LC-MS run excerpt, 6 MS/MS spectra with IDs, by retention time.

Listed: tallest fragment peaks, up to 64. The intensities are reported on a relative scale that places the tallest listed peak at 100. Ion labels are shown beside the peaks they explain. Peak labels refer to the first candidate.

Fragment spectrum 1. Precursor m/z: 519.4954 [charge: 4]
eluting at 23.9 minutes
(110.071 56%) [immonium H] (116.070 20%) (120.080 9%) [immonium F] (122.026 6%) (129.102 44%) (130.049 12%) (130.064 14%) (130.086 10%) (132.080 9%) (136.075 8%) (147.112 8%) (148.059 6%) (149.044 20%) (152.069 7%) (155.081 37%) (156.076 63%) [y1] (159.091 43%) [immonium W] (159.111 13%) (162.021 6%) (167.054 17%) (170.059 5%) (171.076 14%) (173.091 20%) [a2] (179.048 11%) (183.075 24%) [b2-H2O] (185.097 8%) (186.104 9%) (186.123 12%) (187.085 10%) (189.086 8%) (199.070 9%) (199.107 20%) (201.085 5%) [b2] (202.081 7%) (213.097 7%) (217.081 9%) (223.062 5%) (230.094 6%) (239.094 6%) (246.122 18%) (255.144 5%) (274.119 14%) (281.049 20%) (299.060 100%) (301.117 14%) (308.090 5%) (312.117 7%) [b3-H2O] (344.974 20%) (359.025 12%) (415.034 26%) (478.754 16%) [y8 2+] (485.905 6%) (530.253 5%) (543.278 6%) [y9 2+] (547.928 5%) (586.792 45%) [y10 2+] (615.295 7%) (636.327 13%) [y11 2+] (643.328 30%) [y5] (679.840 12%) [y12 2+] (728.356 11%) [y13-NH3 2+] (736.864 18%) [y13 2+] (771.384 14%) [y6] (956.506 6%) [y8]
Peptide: EAESWNSVSEGKQPRFSH 99%
Residues whose order the peaks leave open: E1-A2, E3-W5, G11-K12, P14-S17

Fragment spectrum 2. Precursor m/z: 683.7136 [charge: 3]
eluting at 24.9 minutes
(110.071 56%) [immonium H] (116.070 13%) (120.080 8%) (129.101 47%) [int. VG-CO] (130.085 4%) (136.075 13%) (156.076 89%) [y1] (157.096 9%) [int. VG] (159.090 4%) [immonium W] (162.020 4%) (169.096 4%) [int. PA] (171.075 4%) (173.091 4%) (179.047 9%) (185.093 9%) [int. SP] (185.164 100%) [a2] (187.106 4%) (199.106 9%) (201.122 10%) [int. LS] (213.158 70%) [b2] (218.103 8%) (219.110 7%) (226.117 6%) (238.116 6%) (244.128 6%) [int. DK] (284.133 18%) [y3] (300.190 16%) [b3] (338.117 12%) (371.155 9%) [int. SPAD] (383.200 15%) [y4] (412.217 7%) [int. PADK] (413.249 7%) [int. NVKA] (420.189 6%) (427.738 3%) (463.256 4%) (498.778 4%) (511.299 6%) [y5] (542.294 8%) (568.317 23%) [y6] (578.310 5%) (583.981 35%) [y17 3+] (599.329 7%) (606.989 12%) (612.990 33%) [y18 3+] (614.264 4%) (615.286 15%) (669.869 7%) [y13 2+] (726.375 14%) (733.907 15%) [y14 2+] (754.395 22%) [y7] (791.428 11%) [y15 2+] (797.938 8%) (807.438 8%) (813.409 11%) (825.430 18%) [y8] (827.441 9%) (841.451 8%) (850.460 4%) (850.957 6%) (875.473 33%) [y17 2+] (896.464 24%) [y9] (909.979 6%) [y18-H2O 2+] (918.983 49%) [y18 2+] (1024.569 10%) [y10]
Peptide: VLSPADKTNVKAAWGKVGAH 99%
Residues whose order the peaks leave open: V1-L2, P4-A5, T8-V10, G18-A19

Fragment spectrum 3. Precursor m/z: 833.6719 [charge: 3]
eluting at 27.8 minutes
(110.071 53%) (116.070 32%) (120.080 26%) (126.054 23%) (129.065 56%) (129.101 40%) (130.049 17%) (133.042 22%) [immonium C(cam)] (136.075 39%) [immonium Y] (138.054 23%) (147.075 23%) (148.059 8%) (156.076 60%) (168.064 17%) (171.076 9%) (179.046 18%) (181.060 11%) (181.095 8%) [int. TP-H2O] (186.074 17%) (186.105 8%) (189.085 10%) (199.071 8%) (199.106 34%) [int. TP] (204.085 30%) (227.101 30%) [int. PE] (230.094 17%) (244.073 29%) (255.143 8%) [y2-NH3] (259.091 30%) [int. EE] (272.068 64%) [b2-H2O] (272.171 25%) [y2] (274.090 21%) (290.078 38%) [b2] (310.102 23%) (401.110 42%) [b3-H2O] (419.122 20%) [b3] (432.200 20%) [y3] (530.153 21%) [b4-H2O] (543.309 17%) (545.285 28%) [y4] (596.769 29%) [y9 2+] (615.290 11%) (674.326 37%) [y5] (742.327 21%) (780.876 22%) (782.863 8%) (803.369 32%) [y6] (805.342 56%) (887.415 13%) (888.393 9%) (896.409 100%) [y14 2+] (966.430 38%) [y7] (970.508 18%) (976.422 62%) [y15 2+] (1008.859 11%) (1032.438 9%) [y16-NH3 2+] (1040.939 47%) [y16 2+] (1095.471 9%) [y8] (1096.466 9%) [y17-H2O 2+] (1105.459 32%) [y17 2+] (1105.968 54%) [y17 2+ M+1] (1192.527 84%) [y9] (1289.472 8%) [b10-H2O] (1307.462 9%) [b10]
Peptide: EC[+57.0215]EEC[+57.0215]PMRNTPEYEELC[+57.0215]PR 99%
Residues whose order the peaks leave open: E1-C2, P6-T10, P18-R19

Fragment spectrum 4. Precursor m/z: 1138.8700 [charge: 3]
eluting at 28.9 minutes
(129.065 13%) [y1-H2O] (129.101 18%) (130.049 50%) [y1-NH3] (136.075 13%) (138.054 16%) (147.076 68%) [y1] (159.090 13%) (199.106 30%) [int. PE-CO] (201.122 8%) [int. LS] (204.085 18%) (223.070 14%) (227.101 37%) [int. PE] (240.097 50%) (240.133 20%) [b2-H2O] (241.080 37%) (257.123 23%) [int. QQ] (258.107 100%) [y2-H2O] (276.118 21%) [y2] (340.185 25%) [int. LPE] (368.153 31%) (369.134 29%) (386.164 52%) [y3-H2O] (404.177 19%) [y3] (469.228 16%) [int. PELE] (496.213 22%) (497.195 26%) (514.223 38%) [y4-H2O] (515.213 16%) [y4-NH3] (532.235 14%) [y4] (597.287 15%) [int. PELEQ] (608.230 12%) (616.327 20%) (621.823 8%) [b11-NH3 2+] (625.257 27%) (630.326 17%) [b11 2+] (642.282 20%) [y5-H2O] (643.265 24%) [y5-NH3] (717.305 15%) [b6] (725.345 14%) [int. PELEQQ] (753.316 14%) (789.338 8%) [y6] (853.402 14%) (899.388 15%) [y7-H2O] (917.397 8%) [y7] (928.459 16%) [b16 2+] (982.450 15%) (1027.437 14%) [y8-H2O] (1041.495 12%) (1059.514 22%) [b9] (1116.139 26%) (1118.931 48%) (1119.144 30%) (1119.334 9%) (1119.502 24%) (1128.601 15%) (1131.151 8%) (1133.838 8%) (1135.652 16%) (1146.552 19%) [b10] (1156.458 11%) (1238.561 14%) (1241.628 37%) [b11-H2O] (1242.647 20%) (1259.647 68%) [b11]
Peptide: EKESQDKTLSLPELEQQQEQQQEQQQEQ isolated at M+1 85%
Residues whose order the peaks leave open: E1-D6, K7-L9, P12-Q16, Q17-Q21, E23-Q24

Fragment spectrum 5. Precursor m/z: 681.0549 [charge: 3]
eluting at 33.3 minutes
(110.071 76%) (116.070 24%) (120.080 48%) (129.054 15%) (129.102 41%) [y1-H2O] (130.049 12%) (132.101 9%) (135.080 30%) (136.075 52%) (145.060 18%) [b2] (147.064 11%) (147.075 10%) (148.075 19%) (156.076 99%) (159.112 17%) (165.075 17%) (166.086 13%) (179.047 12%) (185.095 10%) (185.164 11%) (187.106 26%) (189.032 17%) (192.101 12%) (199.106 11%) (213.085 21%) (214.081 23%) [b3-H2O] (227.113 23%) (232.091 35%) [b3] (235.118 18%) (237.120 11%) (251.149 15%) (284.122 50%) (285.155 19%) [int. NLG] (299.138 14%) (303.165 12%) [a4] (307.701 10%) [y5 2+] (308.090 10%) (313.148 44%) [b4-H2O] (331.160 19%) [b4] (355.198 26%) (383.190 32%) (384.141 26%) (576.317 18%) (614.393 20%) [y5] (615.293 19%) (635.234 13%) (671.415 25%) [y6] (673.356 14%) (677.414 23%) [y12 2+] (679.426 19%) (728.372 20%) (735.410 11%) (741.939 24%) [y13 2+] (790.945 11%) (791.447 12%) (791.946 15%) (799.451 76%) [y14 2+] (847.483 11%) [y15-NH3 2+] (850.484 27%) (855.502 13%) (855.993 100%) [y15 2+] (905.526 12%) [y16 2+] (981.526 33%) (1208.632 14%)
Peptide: SGSVIDQ[+0.9840]SRVLNLGPITRK 85%
Residues whose order the peaks leave open: S1-G2, S8-L13, P15-K19

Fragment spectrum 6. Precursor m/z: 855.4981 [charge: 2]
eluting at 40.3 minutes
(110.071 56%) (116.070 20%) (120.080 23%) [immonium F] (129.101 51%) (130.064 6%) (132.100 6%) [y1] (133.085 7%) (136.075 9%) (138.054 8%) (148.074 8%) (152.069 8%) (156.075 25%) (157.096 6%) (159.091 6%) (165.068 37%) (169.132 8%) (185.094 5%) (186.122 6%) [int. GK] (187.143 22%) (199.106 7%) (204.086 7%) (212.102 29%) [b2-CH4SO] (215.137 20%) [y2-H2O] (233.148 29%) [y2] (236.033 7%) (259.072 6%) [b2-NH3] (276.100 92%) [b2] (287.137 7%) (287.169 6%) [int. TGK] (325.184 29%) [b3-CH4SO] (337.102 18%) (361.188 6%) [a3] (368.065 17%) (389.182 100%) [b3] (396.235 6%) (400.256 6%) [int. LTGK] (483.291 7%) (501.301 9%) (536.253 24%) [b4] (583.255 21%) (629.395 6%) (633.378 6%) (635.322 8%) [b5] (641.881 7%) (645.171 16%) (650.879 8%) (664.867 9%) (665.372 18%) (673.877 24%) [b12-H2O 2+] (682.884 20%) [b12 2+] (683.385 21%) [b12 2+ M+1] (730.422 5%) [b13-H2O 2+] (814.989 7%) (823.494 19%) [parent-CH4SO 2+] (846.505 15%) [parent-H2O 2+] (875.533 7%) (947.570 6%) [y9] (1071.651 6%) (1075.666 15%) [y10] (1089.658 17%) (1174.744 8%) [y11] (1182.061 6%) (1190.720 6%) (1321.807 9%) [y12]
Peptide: M[+15.9949]QIFVKTLTGKTITL 99%
Residues whose order the peaks leave open: M1-Q2, T7-T12

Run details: Species sampled: Homo sapiens. Sample conditions: material: urine; clinical group: healthy; extract: endogenous peptide fraction (ultrafiltrate); fraction: fraction 7-9; method: LC-MS/MS, Q Exactive. Method used for fragmentation: HCD.